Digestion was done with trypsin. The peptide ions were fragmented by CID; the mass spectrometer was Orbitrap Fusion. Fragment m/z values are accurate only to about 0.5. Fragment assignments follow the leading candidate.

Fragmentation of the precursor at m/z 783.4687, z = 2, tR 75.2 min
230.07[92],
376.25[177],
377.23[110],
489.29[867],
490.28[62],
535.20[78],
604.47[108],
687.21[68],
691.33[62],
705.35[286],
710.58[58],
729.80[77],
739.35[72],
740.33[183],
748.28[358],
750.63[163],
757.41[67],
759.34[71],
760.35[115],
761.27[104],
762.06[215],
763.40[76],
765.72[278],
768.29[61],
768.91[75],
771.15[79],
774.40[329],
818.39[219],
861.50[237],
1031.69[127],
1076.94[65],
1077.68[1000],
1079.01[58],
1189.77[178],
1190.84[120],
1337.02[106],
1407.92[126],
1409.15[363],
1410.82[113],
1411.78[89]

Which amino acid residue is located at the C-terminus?
Lysine, symbol K.

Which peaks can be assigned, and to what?
1077.68 is b8, 489.29 is y2, 748.28 is y5, 774.40 is prec-H2O++, 705.35 is b4, 861.50 is y6, 818.39 is b5, 1189.77 is y9, 376.25 is y1, 1031.69 is y7, 1190.84 is y9 M+1, 604.47 is y3, 535.20 is b3, 687.21 is b4-H2O, 490.28 is y2 M+1, 691.33 is y4

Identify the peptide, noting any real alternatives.
* [TMT6plex]-FGTK[Acetyl]LGSDIK[TMT6plex]: 0.99

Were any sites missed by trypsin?
Zero missed sites.